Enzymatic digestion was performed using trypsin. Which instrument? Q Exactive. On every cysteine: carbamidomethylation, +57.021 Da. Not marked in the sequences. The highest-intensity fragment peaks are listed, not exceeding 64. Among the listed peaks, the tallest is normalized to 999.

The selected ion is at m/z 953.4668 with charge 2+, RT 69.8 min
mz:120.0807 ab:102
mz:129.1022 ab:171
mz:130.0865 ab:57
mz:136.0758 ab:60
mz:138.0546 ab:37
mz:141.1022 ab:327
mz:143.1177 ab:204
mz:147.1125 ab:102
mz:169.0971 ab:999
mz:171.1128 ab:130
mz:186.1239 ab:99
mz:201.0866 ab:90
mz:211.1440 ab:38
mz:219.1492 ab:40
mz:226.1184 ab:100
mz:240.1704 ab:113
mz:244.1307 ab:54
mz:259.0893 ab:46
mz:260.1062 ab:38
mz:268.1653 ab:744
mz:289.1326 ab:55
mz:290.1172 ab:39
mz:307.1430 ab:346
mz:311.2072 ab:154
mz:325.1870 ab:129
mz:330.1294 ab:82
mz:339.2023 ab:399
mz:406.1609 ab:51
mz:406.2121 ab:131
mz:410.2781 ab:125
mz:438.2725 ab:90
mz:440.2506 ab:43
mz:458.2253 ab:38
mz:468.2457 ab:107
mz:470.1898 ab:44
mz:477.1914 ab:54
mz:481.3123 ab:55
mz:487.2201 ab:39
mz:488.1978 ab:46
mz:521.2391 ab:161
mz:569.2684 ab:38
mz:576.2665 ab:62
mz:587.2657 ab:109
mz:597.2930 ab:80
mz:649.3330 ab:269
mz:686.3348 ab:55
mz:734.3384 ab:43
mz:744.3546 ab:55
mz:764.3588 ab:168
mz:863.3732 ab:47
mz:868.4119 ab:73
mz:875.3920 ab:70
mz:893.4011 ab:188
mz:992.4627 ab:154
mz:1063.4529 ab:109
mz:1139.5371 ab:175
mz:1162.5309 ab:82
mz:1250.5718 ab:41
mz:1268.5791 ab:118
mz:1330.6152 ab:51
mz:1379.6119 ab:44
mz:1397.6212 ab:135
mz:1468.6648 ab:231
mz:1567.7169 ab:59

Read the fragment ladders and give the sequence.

From precursor m/z 953.4668 and charge 2+, the neutral mass comes to 1904.919 Da.

Reading from the C-terminal end, the y series starts at water plus a proton (19.018):
y1 147.1125: +128.0947 = K
y2 307.1430: +160.0305 = C(+57.02)
y3 406.2121: +99.0691 = V
y4 521.2391: +115.0270 = D
y5 649.3330: +128.0939 = K
y6 764.3588: +115.0258 = D
y7 893.4011: +129.0423 = E
y8 992.4627: +99.0616 = V
y9 1139.5371: +147.0744 = F
y10 1268.5791: +129.0420 = E
y11 1397.6212: +129.0421 = E
y12 1468.6648: +71.0436 = A
y13 1567.7169: +99.0521 = V
From the last y ion to the whole peptide (MH+): 338.21 = a gap of unknown composition

The b-ion series, read from the N-terminus, with a start of 1.007 (one proton):
b2 171.1128: +170.1055 = a mass that would fit A + V, or G + L/I
b3 268.1653: +97.0525 = P
b4 339.2023: +71.0370 = A
b5 438.2725: +99.0702 = V

That gives [gap 170.1055]PAVAEEFVEDKDVCK; these steps do not settle the rest.

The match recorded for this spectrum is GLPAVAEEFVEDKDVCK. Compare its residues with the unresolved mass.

170.1055: GL, 170.106 by calculation
Calculated mass 1904.919 Da; observed 1904.919 Da.

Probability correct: 0.99
Explained peaks:
immonium F	120.08
y1-H2O	129.10
y1-NH3	130.09
PA-CO internal	141.10
a2	143.12
y1	147.11
PA internal	169.10
b2	171.11
AE internal	201.09
LP internal	211.14
a3	240.17
DK internal	244.13
VC internal	260.11
b3	268.17
y2-H2O	289.13
y2-NH3	290.12
y2	307.14
a4	311.21
AEE internal	330.13
b4	339.20
EEF internal	406.16
y3	406.21
a5	410.28
b5	438.27
DKDV internal	458.23
PAVAE internal	468.25
EDKD internal	488.20
y4	521.24
y5	649.33
y6	764.36
y15++	868.41
y7-H2O	875.39
y7	893.40
y8	992.46
y9	1139.54
y10-H2O	1250.57
y10	1268.58
y11-H2O	1379.61
y11	1397.62
y12	1468.66
y13	1567.72